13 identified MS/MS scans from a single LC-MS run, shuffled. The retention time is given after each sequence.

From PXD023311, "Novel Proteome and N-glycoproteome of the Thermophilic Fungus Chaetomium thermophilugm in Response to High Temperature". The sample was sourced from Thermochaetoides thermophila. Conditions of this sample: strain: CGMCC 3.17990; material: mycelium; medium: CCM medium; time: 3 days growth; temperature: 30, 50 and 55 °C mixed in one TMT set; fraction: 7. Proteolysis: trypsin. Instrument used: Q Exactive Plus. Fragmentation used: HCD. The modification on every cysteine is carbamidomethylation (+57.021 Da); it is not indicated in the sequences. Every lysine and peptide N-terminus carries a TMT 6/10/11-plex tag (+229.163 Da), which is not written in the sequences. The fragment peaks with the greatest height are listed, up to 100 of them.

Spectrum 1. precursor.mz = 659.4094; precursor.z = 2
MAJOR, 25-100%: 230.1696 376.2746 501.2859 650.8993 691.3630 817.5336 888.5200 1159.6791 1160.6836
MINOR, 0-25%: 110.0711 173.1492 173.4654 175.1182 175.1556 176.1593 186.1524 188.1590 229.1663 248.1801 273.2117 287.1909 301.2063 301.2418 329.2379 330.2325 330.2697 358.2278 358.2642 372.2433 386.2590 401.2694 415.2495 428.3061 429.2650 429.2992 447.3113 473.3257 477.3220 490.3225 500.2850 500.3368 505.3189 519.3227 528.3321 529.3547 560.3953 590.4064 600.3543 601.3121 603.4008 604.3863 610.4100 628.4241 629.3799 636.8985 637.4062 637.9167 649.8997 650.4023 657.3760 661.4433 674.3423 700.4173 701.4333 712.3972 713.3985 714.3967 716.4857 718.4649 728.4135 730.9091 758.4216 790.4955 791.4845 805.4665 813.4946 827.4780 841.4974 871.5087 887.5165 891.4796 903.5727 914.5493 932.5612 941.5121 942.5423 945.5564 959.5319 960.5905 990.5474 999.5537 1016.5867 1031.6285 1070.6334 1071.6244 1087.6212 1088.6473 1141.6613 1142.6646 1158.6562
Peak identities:
- 376.2746: y1 +K
- 477.3220: y2 +T
- 590.4064: y3 +L
- 718.4649: y4 +Q
- 817.5336: y5 +V
- 932.5612: y6 +D
- 1031.6285: y7 +V
- 287.1909: b1 +G
- 386.2590: b2 +V
- 501.2859: b3 +D
- 600.3543: b4 +V
- 728.4135: b5 +Q
- 841.4974: b6 +L
- 942.5423: b7 +T
- 701.4333: y4-NH3
- 914.5493: y6-H2O
- 358.2642: a2
- 700.4173: a5
- 650.4023: precursor-H2O²⁺
- 650.8993: precursor-NH3²⁺
- 230.1696: whole tag
Best candidate: GVDVQLTK [99%]
Probable second peptide in the scan: AANDLLNK, charge 2, m/z 658.90; its peaks: b2 372.2433, b4 601.3121, y3 603.4008, b5 714.3967, y4 716.4857, b6 827.4780, y6 945.5564, y7 1016.5867
Eluted at 18.9 min

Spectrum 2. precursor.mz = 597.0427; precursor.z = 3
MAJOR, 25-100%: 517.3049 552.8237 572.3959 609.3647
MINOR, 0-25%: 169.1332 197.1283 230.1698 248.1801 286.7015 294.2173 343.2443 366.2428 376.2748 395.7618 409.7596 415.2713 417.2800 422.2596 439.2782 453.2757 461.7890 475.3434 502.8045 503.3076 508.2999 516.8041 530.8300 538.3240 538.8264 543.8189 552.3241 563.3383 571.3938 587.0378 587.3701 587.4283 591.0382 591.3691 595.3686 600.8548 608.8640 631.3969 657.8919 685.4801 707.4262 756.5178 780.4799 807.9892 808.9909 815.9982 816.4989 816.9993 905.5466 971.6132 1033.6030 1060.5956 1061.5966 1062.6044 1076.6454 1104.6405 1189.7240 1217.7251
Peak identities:
- 376.2748: y1 +K
- 475.3434: y2 +V
- 572.3959: y3 +P
- 286.7015: y3²⁺
- 685.4801: y4 +L
- 343.2443: y4²⁺
- 756.5178: y5 +A
- 971.6132: y7 +SQ
- 587.4283: b1 +K
- 294.2173: b1²⁺
- 366.2428: b3²⁺ +SG
- 409.7596: b4²⁺ +S
- 905.5466: b5 +S
- 453.2757: b5²⁺
- 1033.6030: b6 +Q
- 517.3049: b6²⁺
- 1104.6405: b7 +A
- 552.8237: b7²⁺
- 1217.7251: b8 +L
- 609.3647: b8²⁺
- 657.8919: b9²⁺ +P
- 707.4262: b10²⁺ +V
- 508.2999: b6-H2O²⁺
- 543.8189: b7-H2O²⁺
- 600.8548: b8-NH3²⁺
- 1076.6454: a7
- 1189.7240: a8
- 591.0382: precursor-H2O³⁺
- 591.3691: precursor-NH3³⁺
- 169.1332: int PV-CO
- 197.1283: int PV
- 230.1698: whole tag
Best candidate: KSGSSQALPVK [99%]
Eluted at 12.7 min

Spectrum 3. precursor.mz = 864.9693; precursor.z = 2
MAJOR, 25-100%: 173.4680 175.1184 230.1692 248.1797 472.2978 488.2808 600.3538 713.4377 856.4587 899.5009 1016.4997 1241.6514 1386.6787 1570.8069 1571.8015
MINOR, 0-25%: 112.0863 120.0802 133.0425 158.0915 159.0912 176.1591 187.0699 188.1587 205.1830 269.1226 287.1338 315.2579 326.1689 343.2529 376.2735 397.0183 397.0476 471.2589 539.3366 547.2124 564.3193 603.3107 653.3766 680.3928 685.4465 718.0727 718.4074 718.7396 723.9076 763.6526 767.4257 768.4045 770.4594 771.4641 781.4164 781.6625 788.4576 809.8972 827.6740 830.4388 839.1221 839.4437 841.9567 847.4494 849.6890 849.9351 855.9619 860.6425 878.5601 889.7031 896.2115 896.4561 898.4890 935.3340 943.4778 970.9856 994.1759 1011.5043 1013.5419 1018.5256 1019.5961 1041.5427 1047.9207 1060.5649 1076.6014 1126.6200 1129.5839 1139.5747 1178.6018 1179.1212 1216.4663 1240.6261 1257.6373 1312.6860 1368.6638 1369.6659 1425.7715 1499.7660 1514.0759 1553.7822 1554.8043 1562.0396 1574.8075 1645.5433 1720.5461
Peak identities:
- 175.1184: y1 +R
- 488.2808: y4 +ALE
- 603.3107: y5 +D
- 830.4388: y7 +NL
- 1016.4997: y9 +GE
- 1129.5839: y10 +L
- 1257.6373: y11 +Q
- 1386.6787: y12 +E
- 343.2529: b1 +L
- 472.2978: b2 +E
- 600.3538: b3 +Q
- 713.4377: b4 +L
- 770.4594: b5 +G
- 899.5009: b6 +E
- 1013.5419: b7 +N
- 1126.6200: b8 +L
- 1241.6514: b9 +D
- 1312.6860: b10 +A
- 1425.7715: b11 +L
- 1554.8043: b12 +E
- 158.0915: y1-NH3
- 287.1338: y2-NH3
- 471.2589: y4-NH3
- 1368.6638: y12-H2O
- 1369.6659: y12-NH3
- 315.2579: a1
- 685.4465: a4
- 855.9619: precursor-H2O²⁺
- 856.4587: precursor-NH3²⁺
- 187.0699: int GE
- 112.0863: imm(R-NH3)
- 230.1692: whole tag
Best candidate: LEQLGENLDALER [99%]
Eluted at 29.2 min

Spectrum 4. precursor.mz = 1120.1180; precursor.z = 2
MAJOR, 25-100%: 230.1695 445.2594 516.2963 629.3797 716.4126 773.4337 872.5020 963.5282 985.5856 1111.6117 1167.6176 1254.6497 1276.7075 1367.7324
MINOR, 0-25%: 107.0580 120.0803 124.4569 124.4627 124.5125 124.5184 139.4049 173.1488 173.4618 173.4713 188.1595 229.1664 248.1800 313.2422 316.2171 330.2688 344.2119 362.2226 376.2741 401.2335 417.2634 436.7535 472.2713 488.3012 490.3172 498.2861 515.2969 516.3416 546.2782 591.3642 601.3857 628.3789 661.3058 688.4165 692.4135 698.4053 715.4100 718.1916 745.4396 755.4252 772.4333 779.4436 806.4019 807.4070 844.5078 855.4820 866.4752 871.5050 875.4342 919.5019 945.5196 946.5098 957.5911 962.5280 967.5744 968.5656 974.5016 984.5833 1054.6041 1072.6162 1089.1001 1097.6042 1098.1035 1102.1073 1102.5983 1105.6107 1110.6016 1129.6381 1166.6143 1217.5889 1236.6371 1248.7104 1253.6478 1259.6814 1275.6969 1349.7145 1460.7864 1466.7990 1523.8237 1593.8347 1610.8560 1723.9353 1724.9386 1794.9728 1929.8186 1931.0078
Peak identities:
- 376.2741: y1 +K
- 490.3172: y2 +N
- 591.3642: y3 +T
- 692.4135: y4 +T
- 779.4436: y5 +S
- 866.4752: y6 +S
- 963.5282: y7 +P
- 1110.6016: y8 +F
- 1167.6176: y9 +G
- 1254.6497: y10 +S
- 1367.7324: y11 +I
- 1466.7990: y12 +V
- 1523.8237: y13 +G
- 1610.8560: y14 +S
- 1723.9353: y15 +L
- 1794.9728: y16 +A
- 344.2119: b1 +N
- 445.2594: b2 +T
- 516.2963: b3 +A
- 629.3797: b4 +L
- 716.4126: b5 +S
- 773.4337: b6 +G
- 872.5020: b7 +V
- 985.5856: b8 +I
- 1072.6162: b9 +S
- 1129.6381: b10 +G
- 1276.7075: b11 +F
- 1460.7864: b13 +PS
- 945.5196: y7-H2O
- 946.5098: y7-NH3
- 1236.6371: y10-H2O
- 1349.7145: y11-H2O
- 1593.8347: y14-NH3
- 498.2861: b3-H2O
- 698.4053: b5-H2O
- 755.4252: b6-H2O
- 855.4820: b7-NH3
- 967.5744: b8-H2O
- 968.5656: b8-NH3
- 1054.6041: b9-H2O
- 1259.6814: b11-NH3
- 316.2171: a1
- 417.2634: a2
- 488.3012: a3
- 601.3857: a4
- 688.4165: a5
- 745.4396: a6
- 844.5078: a7
- 957.5911: a8
- 1248.7104: a11
- 1111.6117: precursor-NH3²⁺
- 120.0803: imm(F)
- 230.1695: whole tag
- 1724.9386: y15 iso1
Best candidate: NTALSGVISGFPSSTTNK [99%]
Eluted at 26.2 min

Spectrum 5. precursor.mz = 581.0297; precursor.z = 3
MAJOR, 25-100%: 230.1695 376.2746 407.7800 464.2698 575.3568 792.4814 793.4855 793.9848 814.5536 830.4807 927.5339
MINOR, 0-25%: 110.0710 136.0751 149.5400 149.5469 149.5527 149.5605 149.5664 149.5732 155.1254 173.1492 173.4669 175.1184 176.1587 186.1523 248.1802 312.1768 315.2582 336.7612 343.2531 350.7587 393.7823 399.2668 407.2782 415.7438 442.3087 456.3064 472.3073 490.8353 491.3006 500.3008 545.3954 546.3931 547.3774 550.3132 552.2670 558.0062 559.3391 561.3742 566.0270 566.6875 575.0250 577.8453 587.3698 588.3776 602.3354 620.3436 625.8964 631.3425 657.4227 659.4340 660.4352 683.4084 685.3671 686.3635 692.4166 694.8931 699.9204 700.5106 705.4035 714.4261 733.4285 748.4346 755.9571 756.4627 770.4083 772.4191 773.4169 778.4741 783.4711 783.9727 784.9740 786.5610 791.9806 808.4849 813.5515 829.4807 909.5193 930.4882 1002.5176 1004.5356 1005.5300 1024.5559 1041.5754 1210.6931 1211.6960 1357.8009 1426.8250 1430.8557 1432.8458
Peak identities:
- 376.2746: y1 +K
- 491.3006: y2 +D
- 620.3436: y3 +E
- 733.4285: y4 +L
- 830.4807: y5 +P
- 415.7438: y5²⁺
- 927.5339: y6 +P
- 464.2698: y6²⁺
- 1041.5754: y7 +N
- 699.9204: y8²⁺ +K
- 343.2531: b1 +L
- 700.5106: b2 +K
- 350.7587: b2²⁺
- 814.5536: b3 +N
- 407.7800: b3²⁺
- 456.3064: b4²⁺ +P
- 561.3742: b6²⁺ +PL
- 625.8964: b7²⁺ +E
- 683.4084: b8²⁺ +D
- 602.3354: y3-H2O
- 909.5193: y6-H2O
- 1024.5559: y7-NH3
- 399.2668: b3-NH3²⁺
- 315.2582: a1
- 786.5610: a3
- 575.0250: precursor-H2O³⁺
- 575.3568: precursor-NH3³⁺
- 472.3073: int KN
- 552.2670: int PPLED
- 230.1695: whole tag
Best candidate: LKNPPLEDK [99%]
Eluted at 16.2 min

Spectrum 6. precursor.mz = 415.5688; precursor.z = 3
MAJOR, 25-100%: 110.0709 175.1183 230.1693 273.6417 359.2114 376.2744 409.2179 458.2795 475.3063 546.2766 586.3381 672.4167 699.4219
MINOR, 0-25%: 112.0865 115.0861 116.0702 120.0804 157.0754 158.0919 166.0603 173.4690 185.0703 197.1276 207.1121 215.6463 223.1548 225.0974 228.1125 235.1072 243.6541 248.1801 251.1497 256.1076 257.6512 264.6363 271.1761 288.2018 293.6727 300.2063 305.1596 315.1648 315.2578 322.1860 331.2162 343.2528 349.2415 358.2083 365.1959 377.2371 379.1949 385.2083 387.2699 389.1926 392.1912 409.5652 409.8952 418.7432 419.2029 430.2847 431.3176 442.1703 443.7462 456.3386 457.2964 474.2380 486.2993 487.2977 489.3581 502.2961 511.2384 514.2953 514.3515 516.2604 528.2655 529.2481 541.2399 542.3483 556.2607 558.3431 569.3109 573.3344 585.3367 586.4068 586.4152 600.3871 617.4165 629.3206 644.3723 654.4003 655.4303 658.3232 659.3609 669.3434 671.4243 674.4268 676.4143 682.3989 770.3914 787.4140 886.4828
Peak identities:
- 175.1183: y1 +R
- 322.1860: y2 +F
- 409.2179: y3 +S
- 546.2766: y4 +H
- 273.6417: y4²⁺
- 659.3609: y5 +L
- 787.4140: y6 +Q
- 886.4828: y7 +V
- 443.7462: y7²⁺
- 359.2114: b1 +E
- 458.2795: b2 +V
- 586.3381: b3 +Q
- 699.4219: b4 +L
- 418.7432: b5²⁺ +H
- 158.0919: y1-NH3
- 305.1596: y2-NH3
- 392.1912: y3-NH3
- 528.2655: y4-H2O
- 529.2481: y4-NH3
- 264.6363: y4-H2O²⁺
- 770.3914: y6-NH3
- 385.2083: y6-H2O²⁺
- 569.3109: b3-NH3
- 682.3989: b4-NH3
- 331.2162: a1
- 430.2847: a2
- 558.3431: a3
- 671.4243: a4
- 409.5652: precursor-H2O³⁺
- 409.8952: precursor-NH3³⁺
- 207.1121: int SF-CO
- 223.1548: int LH-CO
- 225.0974: int HS
- 235.1072: int SF
- 251.1497: int LH
- 110.0709: imm(H)
- 112.0865: imm(R-NH3)
- 120.0804: imm(F)
- 230.1693: whole tag
Best candidate: EVQLHSFR [99%]
Eluted at 14.4 min

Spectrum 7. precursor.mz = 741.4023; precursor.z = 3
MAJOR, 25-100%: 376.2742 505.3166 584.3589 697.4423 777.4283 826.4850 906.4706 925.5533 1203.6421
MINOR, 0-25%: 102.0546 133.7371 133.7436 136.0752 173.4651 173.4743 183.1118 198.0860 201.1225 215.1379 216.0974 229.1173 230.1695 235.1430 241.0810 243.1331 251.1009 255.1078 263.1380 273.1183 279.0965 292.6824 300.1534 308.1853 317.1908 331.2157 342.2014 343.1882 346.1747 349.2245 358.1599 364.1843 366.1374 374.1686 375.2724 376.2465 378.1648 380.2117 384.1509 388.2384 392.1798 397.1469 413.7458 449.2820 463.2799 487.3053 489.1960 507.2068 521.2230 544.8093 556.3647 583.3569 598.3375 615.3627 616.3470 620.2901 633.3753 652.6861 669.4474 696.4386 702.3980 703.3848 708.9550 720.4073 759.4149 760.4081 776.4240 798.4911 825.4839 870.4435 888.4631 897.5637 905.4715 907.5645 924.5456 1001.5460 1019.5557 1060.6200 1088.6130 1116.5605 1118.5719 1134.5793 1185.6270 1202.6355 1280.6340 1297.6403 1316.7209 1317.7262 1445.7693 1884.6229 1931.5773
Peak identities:
- 376.2742: y1 +K
- 505.3166: y2 +E
- 633.3753: y3 +Q
- 317.1908: y3²⁺
- 720.4073: y4 +S
- 777.4283: y5 +G
- 906.4706: y6 +E
- 1019.5557: y7 +I
- 1134.5793: y8 +D
- 1297.6403: y9 +Y
- 331.2157: b1 +T
- 388.2384: b2 +G
- 584.3589: b4 +PV
- 697.4423: b5 +I
- 826.4850: b6 +E
- 925.5533: b7 +V
- 1088.6130: b8 +Y
- 1203.6421: b9 +D
- 1316.7209: b10 +I
- 1445.7693: b11 +E
- 487.3053: y2-H2O
- 615.3627: y3-H2O
- 616.3470: y3-NH3
- 308.1853: y3-H2O²⁺
- 702.3980: y4-H2O
- 703.3848: y4-NH3
- 759.4149: y5-H2O
- 760.4081: y5-NH3
- 380.2117: y5-H2O²⁺
- 888.4631: y6-H2O
- 1001.5460: y7-H2O
- 1116.5605: y8-H2O
- 1185.6270: b9-H2O
- 556.3647: a4
- 669.4474: a5
- 798.4911: a6
- 897.5637: a7
- 1060.6200: a8
- 198.0860: int SQ-H2O
- 201.1225: int EV-CO
- 215.1379: int IE-CO
- 216.0974: int SQ
- 229.1173: int EV
- 235.1430: int VY-CO
- 243.1331: int IE
- 251.1009: int YD-CO
- 255.1078: int GSQ-H2O
- 263.1380: int VY
- 273.1183: int GSQ
- 279.0965: int YD
- 300.1534: int IEG
- 342.2014: int VIE
- 358.1599: int DIE
- 374.1686: int EVY-H2O
- 378.1648: int VYD
- 392.1798: int EVY
- 507.2068: int EVYD
- 521.2230: int YDIE
- 102.0546: imm(E)
- 136.0752: imm(Y)
- 230.1695: whole tag
- 1317.7262: b10 iso1
Best candidate: TGPVIEVYDIEGSQEK [99%]
Eluted at 26.3 min

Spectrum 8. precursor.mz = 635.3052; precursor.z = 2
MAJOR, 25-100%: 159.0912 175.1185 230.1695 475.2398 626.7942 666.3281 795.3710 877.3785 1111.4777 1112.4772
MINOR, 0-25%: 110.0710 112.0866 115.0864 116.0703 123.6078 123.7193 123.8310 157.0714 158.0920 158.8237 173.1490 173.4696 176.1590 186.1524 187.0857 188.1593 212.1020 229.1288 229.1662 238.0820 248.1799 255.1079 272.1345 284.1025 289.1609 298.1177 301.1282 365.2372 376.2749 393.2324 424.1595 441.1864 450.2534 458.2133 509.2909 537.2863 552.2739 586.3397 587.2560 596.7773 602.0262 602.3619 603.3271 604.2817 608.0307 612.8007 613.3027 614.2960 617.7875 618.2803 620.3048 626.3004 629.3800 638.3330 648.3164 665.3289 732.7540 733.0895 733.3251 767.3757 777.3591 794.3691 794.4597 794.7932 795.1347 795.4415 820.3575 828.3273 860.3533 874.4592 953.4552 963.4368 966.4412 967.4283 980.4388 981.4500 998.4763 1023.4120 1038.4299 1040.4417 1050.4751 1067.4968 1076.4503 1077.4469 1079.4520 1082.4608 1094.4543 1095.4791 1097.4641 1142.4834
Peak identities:
- 175.1185: y1 +R
- 289.1609: y2 +N
- 475.2398: y3 +W
- 604.2817: y4 +E
- 733.3251: y5 +E
- 820.3575: y6 +S
- 877.3785: y7 +G
- 393.2324: b1 +Y
- 450.2534: b2 +G
- 537.2863: b3 +S
- 666.3281: b4 +E
- 795.3710: b5 +E
- 981.4500: b6 +W
- 158.0920: y1-NH3
- 272.1345: y2-NH3
- 458.2133: y3-NH3
- 587.2560: y4-NH3
- 860.3533: y7-NH3
- 648.3164: b4-H2O
- 777.3591: b5-H2O
- 963.4368: b6-H2O
- 365.2372: a1
- 509.2909: a3
- 638.3330: a4
- 767.3757: a5
- 953.4552: a6
- 626.3004: precursor-H2O²⁺
- 626.7942: precursor-NH3²⁺
- 301.1282: int WN
- 112.0866: imm(R-NH3)
- 159.0912: imm(W)
- 230.1695: whole tag
Best candidate: YGSEEWNR [99%]
Eluted at 15.0 min

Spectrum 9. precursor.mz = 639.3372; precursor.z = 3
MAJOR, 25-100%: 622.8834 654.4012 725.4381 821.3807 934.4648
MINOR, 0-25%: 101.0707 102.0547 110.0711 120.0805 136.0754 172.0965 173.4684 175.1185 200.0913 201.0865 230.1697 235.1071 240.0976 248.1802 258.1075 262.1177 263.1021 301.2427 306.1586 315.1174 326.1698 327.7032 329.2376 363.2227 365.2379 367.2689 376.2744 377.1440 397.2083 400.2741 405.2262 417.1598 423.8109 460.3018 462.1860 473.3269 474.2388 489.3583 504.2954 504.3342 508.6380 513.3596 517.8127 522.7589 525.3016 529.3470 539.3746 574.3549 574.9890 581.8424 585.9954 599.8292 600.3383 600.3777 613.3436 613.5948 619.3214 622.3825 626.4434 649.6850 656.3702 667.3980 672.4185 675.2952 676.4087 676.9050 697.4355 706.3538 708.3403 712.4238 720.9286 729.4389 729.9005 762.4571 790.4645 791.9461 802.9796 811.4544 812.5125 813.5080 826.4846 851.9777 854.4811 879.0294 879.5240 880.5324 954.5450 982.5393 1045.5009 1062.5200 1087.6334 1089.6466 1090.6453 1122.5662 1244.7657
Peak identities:
- 175.1185: y1 +R
- 306.1586: y2 +M
- 405.2262: y3 +V
- 504.2954: y4 +V
- 619.3214: y5 +D
- 706.3538: y6 +S
- 821.3807: y7 +D
- 934.4648: y8 +L
- 1062.5200: y9 +Q
- 329.2376: b1 +V
- 539.3746: b3 +PL
- 654.4012: b4 +D
- 725.4381: b5 +A
- 854.4811: b6 +E
- 982.5393: b7 +Q
- 1045.5009: y9-NH3
- 522.7589: y9-H2O²⁺
- 301.2427: a1
- 826.4846: a6
- 954.5450: a7
- 326.1698: int PLD
- 397.2083: int PLDA
- 417.1598: int DSDV
- 101.0707: imm(Q)
- 102.0547: imm(E)
- 230.1697: whole tag
Best candidate: VPLDAEQLDSDVVMR [99%]
Eluted at 27.4 min

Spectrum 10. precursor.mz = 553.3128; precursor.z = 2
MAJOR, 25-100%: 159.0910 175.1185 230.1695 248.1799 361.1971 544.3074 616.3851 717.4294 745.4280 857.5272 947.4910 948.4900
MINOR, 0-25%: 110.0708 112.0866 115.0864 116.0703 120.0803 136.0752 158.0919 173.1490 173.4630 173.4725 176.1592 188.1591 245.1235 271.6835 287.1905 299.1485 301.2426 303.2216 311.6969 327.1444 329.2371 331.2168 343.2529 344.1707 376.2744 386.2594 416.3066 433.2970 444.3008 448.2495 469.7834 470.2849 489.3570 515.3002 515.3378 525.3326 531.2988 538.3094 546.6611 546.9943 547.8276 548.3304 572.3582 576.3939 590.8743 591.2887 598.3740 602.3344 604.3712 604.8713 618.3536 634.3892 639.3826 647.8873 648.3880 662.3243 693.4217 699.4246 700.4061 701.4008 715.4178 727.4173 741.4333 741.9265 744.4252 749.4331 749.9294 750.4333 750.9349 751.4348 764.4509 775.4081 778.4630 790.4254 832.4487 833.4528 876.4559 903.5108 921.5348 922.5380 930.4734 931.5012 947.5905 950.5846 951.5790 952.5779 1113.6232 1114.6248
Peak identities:
- 175.1185: y1 +R
- 361.1971: y2 +W
- 591.2887: y4 +TE
- 662.3243: y5 +A
- 775.4081: y6 +I
- 331.2168: b1 +T
- 444.3008: b2 +I
- 515.3378: b3 +A
- 616.3851: b4 +T
- 745.4280: b5 +E
- 931.5012: b6 +W
- 158.0919: y1-NH3
- 344.1707: y2-NH3
- 598.3740: b4-H2O
- 727.4173: b5-H2O
- 303.2216: a1
- 416.3066: a2
- 717.4294: a5
- 903.5108: a6
- 544.3074: precursor-H2O²⁺
- 112.0866: imm(R-NH3)
- 159.0910: imm(W)
- 230.1695: whole tag
Best candidate: TIATEWR [99%]
Eluted at 18.8 min

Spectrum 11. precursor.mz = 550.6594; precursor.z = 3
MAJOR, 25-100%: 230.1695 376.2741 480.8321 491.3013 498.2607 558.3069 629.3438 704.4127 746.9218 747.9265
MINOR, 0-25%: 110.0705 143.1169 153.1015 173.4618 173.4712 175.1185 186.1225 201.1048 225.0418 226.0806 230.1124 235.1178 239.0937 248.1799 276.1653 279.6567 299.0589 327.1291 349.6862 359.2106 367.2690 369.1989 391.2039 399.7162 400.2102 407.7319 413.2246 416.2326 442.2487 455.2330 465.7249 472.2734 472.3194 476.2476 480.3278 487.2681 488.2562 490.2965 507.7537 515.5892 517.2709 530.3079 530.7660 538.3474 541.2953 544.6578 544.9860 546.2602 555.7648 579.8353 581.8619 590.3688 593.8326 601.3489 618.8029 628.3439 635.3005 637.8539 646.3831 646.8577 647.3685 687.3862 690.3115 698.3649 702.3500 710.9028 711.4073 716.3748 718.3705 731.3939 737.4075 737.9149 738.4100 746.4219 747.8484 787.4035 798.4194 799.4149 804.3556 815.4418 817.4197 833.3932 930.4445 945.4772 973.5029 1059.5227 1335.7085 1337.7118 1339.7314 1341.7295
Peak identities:
- 376.2741: y1 +K
- 367.2690: y2²⁺ +K
- 480.8321: y4²⁺ +NI
- 538.3474: y5²⁺ +D
- 581.8619: y6²⁺ +S
- 646.3831: y7²⁺ +E
- 359.2106: b1 +E
- 488.2562: b2 +E
- 690.3115: b4 +SD
- 804.3556: b5 +N
- 637.8539: b7²⁺ +IK
- 472.3194: y4-NH3²⁺
- 629.3438: b7-NH3²⁺
- 544.6578: precursor-H2O³⁺
- 544.9860: precursor-NH3³⁺
- 230.1695: whole tag
Best candidate: EESDNIKK [99%]
Probable second peptide in the scan: ADAAASTQNVDK, charge 3, m/z 550.30; its peaks: b2 416.2326, b3 487.2681, y2 491.3013, b4 558.3069, y3 590.3688, y4 704.4127, b6 716.3748, b7 817.4197, b8 945.4772, b9 1059.5227
Eluted at 11.1 min

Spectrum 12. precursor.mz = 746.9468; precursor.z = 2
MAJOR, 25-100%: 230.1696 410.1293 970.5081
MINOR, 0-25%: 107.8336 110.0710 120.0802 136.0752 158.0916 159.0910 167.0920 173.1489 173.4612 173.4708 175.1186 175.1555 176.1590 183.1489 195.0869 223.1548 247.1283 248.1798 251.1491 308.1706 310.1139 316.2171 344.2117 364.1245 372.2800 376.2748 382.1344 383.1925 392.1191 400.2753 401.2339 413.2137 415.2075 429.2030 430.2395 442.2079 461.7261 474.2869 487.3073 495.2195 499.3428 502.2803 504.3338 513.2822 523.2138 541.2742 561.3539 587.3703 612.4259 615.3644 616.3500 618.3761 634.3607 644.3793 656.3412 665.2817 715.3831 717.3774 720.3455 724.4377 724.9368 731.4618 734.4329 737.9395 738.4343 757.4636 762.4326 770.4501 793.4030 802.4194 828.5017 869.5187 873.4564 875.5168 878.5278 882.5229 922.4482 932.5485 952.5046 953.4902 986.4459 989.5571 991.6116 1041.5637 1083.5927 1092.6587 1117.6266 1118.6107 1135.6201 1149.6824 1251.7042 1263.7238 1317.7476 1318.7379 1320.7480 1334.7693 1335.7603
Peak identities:
- 376.2748: y1 +K
- 504.3338: y2 +Q
- 561.3539: y3 +G
- 618.3761: y4 +G
- 731.4618: y5 +L
- 878.5278: y6 +F
- 991.6116: y7 +L
- 1092.6587: y8 +T
- 1149.6824: y9 +G
- 344.2117: b1 +N
- 401.2339: b2 +G
- 502.2803: b3 +T
- 615.3644: b4 +L
- 762.4326: b5 +F
- 875.5168: b6 +L
- 989.5571: b8 +GG
- 1117.6266: b9 +Q
- 487.3073: y2-NH3
- 316.2171: a1
- 474.2869: a3
- 587.3703: a4
- 734.4329: a5
- 737.9395: precursor-H2O²⁺
- 738.4343: precursor-NH3²⁺
- 120.0802: imm(F)
- 230.1696: whole tag
Best candidate: NGTLFLGGQK [99%]
Probable second peptide in the scan: DM[Oxidation]LDHEPLGDVPIGSLQR, charge 3, m/z 746.38; its peaks: y1 175.1186, b4 720.3455, y7 770.4501, y8 869.5187, b6 986.4459, y10 1041.5637, y12 1251.7042
Eluted at 22.4 min

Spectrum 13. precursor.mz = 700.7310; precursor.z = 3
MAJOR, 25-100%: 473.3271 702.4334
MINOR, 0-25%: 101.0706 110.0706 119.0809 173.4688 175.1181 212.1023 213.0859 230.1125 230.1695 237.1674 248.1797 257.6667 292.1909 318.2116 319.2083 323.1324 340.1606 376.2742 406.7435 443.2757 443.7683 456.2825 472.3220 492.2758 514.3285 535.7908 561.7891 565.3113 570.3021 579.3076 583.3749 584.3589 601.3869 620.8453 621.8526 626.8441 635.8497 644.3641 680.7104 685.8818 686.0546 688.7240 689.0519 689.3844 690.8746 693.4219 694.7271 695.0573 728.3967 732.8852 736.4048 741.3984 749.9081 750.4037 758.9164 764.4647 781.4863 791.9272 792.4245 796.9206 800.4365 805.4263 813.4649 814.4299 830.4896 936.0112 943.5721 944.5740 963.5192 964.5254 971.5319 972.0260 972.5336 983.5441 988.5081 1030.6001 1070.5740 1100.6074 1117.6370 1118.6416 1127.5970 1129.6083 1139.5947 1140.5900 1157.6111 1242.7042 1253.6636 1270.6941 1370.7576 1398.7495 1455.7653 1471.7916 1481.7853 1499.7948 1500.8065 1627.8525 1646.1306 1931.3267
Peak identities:
- 376.2742: y1 +K
- 473.3271: y2 +P
- 237.1674: y2²⁺
- 601.3869: y3 +Q
- 702.4334: y4 +T
- 830.4896: y5 +Q
- 943.5721: y6 +L
- 1030.6001: y7 +S
- 1117.6370: y8 +S
- 514.3285: b2 +QR
- 257.6667: b2²⁺
- 781.4863: b5 +PVA
- 983.5441: b7 +SD
- 492.2758: b7²⁺
- 1070.5740: b8 +S
- 535.7908: b8²⁺
- 1157.6111: b9 +S
- 579.3076: b9²⁺
- 1270.6941: b10 +L
- 635.8497: b10²⁺
- 1398.7495: b11 +Q
- 1499.7948: b12 +T
- 750.4037: b12²⁺
- 1627.8525: b13 +Q
- 814.4299: b13²⁺
- 583.3749: y3-H2O
- 584.3589: y3-NH3
- 813.4649: y5-NH3
- 406.7435: y5-H2O²⁺
- 1100.6074: y8-NH3
- 1471.7916: y12-H2O
- 736.4048: y12-H2O²⁺
- 693.4219: b4-NH3
- 764.4647: b5-NH3
- 1139.5947: b9-H2O
- 1140.5900: b9-NH3
- 570.3021: b9-H2O²⁺
- 1253.6636: b10-NH3
- 626.8441: b10-H2O²⁺
- 690.8746: b11-H2O²⁺
- 1481.7853: b12-H2O
- 741.3984: b12-H2O²⁺
- 805.4263: b13-H2O²⁺
- 1129.6083: a9
- 1242.7042: a10
- 1370.7576: a11
- 694.7271: precursor-H2O³⁺
- 695.0573: precursor-NH3³⁺
- 212.1023: int QT-H2O
- 230.1125: int QT
- 101.0706: imm(Q)
- 230.1695: whole tag
- 944.5740: y6 iso1
- 1118.6416: y8 iso1
- 1500.8065: b12 iso1
Best candidate: QRPVASDSSLQTQPK [98%]
Eluted at 10.7 min